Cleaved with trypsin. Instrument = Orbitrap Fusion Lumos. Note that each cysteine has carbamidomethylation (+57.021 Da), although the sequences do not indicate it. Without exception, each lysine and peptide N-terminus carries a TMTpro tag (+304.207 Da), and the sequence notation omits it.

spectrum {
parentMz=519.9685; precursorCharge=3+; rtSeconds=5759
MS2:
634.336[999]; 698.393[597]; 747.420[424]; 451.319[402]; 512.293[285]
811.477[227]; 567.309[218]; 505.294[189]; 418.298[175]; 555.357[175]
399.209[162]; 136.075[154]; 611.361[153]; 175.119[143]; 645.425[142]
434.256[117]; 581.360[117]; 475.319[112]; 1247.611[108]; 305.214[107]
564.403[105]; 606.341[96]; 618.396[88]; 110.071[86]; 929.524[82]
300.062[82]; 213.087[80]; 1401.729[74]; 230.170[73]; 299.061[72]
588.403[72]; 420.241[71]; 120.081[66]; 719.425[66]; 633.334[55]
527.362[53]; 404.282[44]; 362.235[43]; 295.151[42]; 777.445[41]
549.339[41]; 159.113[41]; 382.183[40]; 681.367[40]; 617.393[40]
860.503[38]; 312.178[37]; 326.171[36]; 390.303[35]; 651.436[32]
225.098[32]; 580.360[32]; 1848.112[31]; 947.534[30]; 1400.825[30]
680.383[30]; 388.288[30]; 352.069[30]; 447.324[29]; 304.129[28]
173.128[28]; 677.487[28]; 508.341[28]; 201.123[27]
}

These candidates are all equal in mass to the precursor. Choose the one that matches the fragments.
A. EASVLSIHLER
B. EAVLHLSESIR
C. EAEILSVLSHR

Answer: C, EAEILSVLSHR. Number of matched b and y ions: 3 for A, 3 for B and 13 for C.

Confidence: almost certain, 99%
Peak labels:
- y1, 175.119
- y2, 312.178
- y3, 399.209
- y4, 512.293
- y5, 611.361
- y6, 698.393
- y7, 811.477
- b1, 434.256
- b2, 505.294
- b3, 634.336
- b4, 747.420
- b5, 860.503
- b6, 947.534
- y2-NH3, 295.151
- y3-NH3, 382.183
- y6-H2O, 680.383
- y6-NH3, 681.367
- b6-H2O, 929.524
- a3, 606.341
- a4, 719.425
- internal-LS-CO, 173.128
- internal-LS, 201.123
- internal-SH, 225.098
- Imm-H, 110.071
- intact tag, 305.214